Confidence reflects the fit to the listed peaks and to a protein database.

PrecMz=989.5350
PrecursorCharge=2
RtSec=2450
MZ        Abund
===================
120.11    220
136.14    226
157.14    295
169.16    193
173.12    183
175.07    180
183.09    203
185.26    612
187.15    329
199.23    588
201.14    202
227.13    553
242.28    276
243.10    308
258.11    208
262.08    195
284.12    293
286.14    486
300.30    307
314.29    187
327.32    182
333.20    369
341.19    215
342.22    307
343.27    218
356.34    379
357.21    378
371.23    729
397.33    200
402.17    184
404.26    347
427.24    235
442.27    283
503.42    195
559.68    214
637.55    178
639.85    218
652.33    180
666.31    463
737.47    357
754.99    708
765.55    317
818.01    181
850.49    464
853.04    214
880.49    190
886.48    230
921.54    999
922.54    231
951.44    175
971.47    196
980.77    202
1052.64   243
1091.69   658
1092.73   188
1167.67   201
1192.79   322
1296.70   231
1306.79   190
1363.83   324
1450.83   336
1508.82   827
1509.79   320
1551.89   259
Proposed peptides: {"LIEATSGNTGIALAYVAASR": "99%"}
Mods: none
Calculated monoisotopic mass: 1977.0531 Da
Precursor error: +1.2 ppm
Explained intensity: 43%
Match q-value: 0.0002
Peaks accounted for: 921.54 = y9, 1091.69 = y11, 199.23 = a2, 227.13 = b2, 850.49 = y8, 666.31 = y6, 356.34 = b3, 333.20 = y3, 737.47 = y7, 404.26 = y4, 1450.83 = y15, 1363.83 = y14, 1192.79 = y12, 157.14 = y1-H2O, 1551.89 = y16, 427.24 = b4, 922.54 = y9 isotope, 136.14 = imm Y, 980.77 = precursor-H2O++, 503.42 = y5, 262.08 = y2, 1306.79 = y13, 1092.73 = y11 isotope, 175.07 = y1

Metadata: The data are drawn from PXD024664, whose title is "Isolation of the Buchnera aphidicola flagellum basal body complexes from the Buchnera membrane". Sample source (organism): Buchnera aphidicola str. APS (Acyrthosiphon pisum). Experimental condition: strain: APS (symbiont of Acyrthosiphon pisum); material: Buchnera cells isolated from pea aphids; host: Acyrthosiphon pisum line LSR1, 4th instar. Proteolysis was carried out with trypsin. Acquisition was done on Orbitrap Fusion. Fragment tolerance: 0.5 m/z.